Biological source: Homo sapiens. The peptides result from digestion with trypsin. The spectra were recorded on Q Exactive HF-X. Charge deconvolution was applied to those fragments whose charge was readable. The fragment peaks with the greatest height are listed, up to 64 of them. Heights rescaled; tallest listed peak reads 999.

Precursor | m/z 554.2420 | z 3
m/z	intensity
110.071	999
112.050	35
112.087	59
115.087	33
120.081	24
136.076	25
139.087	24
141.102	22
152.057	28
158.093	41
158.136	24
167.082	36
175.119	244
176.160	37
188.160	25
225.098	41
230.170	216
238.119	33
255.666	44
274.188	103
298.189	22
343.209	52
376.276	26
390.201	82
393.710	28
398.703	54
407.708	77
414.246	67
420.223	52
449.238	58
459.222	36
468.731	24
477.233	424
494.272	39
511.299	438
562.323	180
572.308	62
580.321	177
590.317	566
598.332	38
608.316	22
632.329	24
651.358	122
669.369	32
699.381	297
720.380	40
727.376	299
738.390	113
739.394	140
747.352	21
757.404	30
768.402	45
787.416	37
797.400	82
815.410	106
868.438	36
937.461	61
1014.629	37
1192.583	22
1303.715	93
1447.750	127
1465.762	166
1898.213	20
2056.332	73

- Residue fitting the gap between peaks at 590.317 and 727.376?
  The observed gap, 137.059, agrees with the residue mass of histidine (H), 137.059.

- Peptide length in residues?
  Length: 12 residues.

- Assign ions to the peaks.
  110.071 is immonium H, 112.087 is immonium R-NH3, 158.093 is y1-NH3, 175.119 is y1, 230.170 is intact tag, 274.188 is y2, 343.209 is y3-H3PO4, 390.201 is b1, 398.703 is b5-H3PO4^2, 414.246 is y4-H3PO4, 449.238 is a2, 459.222 is b2-H2O, 477.233 is b2, 511.299 is y5-H3PO4, 562.323 is a3, 572.308 is b3-H2O, 590.317 is b3, 598.332 is y6-H3PO4, 669.369 is y7-H3PO4, 699.381 is a4, 727.376 is b4

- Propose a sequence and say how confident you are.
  {"(+229.16)-C(+57.02)SLHS(+79.97)ASPAS(+79.97)VR": "98%"}

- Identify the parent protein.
  NHS-like protein 3 (NHSL3, Q9P206), residues 321 to 332.

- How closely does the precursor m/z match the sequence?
  Error in ppm: -0.1 (calculated m/z 554.2421).

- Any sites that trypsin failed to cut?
  The peptide contains none.